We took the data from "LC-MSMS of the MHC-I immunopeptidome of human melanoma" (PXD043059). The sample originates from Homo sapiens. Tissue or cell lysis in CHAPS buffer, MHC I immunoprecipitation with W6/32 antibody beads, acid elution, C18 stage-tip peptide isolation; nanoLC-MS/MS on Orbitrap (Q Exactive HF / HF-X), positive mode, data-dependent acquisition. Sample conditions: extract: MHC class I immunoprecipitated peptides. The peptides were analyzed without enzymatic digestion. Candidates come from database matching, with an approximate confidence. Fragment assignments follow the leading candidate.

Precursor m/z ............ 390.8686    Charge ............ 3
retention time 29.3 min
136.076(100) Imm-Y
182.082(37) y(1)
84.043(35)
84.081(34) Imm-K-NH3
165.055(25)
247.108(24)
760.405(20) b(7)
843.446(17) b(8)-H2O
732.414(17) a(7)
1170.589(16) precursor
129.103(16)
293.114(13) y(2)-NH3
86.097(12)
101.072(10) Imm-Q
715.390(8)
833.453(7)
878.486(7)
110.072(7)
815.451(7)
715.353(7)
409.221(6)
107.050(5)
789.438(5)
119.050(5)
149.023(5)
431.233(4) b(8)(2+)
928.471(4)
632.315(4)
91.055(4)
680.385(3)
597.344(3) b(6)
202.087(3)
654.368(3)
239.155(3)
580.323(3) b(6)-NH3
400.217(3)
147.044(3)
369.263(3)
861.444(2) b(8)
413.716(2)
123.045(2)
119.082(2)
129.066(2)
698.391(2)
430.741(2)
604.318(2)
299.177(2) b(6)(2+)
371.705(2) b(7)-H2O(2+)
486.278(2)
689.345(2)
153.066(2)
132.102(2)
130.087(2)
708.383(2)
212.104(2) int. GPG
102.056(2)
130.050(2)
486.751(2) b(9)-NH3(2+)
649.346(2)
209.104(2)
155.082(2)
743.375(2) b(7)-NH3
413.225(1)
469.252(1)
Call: KTRGPGYTQY (prob. 0.90)
Monoisotopic mass: 1169.5829 Da
Bonds covered: 4 of 9
Source protein: DNA-directed RNA polymerase I subunit RPA2 (POLR1B, Q9H9Y6)
Location: 199-208
Organism: Homo sapiens
Measured neutral mass: 1169.584 Da